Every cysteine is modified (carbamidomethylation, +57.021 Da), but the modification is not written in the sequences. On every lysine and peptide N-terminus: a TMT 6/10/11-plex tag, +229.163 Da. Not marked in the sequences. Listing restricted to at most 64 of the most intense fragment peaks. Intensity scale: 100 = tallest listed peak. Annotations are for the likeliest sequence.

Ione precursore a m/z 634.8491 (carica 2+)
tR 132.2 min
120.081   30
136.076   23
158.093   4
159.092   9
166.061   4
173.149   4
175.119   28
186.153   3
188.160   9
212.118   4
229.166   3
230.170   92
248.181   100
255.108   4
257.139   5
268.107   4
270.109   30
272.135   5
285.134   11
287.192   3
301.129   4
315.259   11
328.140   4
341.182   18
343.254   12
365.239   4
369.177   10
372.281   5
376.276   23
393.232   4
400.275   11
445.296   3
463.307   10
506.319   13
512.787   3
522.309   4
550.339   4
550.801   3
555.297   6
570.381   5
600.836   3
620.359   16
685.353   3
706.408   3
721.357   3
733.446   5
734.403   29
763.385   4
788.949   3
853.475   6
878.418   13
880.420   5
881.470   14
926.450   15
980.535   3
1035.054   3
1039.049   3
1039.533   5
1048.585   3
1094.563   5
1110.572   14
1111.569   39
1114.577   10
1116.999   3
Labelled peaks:
- 175.12: y(1)
- 763.39: y(6)
- 926.45: y(7)
- 343.25: b(1)
- 506.32: b(2)
- 620.36: b(3)
- 734.40: b(4)
- 881.47: b(5)
- 980.54: b(6)
- 158.09: y(1)-NH3
- 272.14: y(2)-NH3
- 315.26: a(1)
- 706.41: a(4)
- 853.48: a(5)
- 120.08: imm F
- 136.08: imm Y
- 230.17: cleaved tag
Ranked matches: {"LYNNFVNR": "very high, 99%"}
Mods: only the fixed ones | Elemental formula: C55[13C]4H90N15[15N]O15 | Precursor error: -3.1 ppm | Matched intensity: 41% | Cleavages seen: 7 of 7 | Residues whose order the peaks leave open: none

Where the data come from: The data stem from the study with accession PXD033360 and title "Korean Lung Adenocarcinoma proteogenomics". The sample derives from Homo sapiens. Recorded for this sample: material: lung tissue; clinical group: never-smoker lung adenocarcinoma without EGFR or ALK alteration; extract: tryptic peptides, high-pH reversed-phase fraction, global proteome; fraction: 15. The enzyme used for digestion was trypsin. Measured on Q Exactive (HCD).